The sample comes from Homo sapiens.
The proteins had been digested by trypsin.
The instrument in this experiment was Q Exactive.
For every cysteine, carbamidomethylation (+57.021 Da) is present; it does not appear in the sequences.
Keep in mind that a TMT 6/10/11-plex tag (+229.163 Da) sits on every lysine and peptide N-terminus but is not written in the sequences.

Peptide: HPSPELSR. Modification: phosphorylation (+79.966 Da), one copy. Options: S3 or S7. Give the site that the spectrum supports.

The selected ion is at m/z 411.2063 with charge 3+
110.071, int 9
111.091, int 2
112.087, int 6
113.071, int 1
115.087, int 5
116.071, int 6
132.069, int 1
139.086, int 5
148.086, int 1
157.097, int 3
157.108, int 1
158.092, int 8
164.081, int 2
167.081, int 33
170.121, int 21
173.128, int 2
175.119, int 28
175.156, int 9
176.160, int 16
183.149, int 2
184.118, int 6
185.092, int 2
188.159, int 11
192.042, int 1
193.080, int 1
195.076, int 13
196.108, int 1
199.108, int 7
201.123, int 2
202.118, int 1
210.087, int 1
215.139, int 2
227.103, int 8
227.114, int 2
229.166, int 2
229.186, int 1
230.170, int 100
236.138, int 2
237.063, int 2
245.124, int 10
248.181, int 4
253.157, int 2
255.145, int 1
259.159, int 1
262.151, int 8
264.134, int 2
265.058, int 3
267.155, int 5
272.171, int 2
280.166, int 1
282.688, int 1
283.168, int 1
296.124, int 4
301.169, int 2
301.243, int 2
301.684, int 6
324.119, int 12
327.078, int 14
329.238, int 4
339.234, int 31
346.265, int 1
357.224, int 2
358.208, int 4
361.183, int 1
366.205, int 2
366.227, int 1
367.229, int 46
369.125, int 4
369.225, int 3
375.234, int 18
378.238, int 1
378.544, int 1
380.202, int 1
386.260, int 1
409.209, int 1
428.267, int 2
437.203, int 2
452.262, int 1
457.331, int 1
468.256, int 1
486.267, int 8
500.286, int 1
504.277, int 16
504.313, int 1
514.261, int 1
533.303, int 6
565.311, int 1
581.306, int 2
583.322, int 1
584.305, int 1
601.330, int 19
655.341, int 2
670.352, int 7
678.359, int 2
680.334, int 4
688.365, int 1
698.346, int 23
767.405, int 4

The modification is placed on S3, which gives HPS[Phospho]PELSR. The assignment to S3 agrees with y3 at 375.234, y4 at 504.277 and y5 at 601.330, while the assignment to S7 does not.

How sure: near certain, 99%
Interpreted peaks: immonium H at 110.071 | immonium R-NH3 at 112.087 | y1-H2O at 157.108 | y1-NH3 at 158.092 | y1 at 175.119 | b1(2+) at 184.118 | intact tag at 230.170 | y2-NH3 at 245.124 | y2 at 262.151 | b3-H3PO4(2+) at 267.155 | y5(2+) at 301.169 | a1 at 339.234 | y3-H2O at 357.224 | y3-NH3 at 358.208 | b1 at 367.229 | y3 at 375.234 | precursor-H3PO4(3+) at 378.544 | b5-H3PO4(2+) at 380.202 | y4-H2O at 486.267 | y4 at 504.277 | b3-H3PO4 at 533.303 | y5-H2O at 583.322 | y5-NH3 at 584.305 | y5 at 601.330 | y6-H3PO4 at 670.352 | y7-H3PO4 at 767.405